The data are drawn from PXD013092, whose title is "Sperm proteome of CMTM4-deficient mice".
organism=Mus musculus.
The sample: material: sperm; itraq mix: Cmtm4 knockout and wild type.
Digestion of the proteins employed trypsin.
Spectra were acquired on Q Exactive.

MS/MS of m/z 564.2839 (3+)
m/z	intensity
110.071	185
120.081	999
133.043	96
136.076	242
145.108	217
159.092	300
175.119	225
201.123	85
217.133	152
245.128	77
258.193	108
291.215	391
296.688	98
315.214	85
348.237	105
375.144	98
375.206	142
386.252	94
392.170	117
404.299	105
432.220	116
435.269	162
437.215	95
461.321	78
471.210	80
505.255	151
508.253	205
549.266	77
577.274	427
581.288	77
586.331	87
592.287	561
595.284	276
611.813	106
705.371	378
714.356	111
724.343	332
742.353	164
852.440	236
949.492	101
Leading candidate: (+144.10)-YEASFPFLSLC(+57.02)GR, almost certain, 99%
Modified residues: an iTRAQ 4-plex tag on the N-terminus and carbamidomethylation on C11
Molecular formula: C75[13C]3H115N18[15N]O21S
Monoisotopic mass: 1689.8307 Da
Intensity explained: 69%
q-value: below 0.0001
Protein's organism: Mus musculus
Neutral mass: 1689.830 Da
Residues whose order the peaks leave open: Y1-E2, C11-G12
Assigned peaks:
120.081 immonium F
133.043 immonium C(cam)
136.076 immonium Y
145.108 intact tag
175.119 y1
201.123 internal LS
217.133 internal FP-CO
245.128 internal FP
375.144 y3-NH3
392.170 y3
437.215 b2
505.255 y4
508.253 b3
577.274 b4-H2O
592.287 y5
595.284 b4
705.371 y6
714.356 a5
724.343 b5-H2O
742.353 b5
852.440 y7
949.492 y8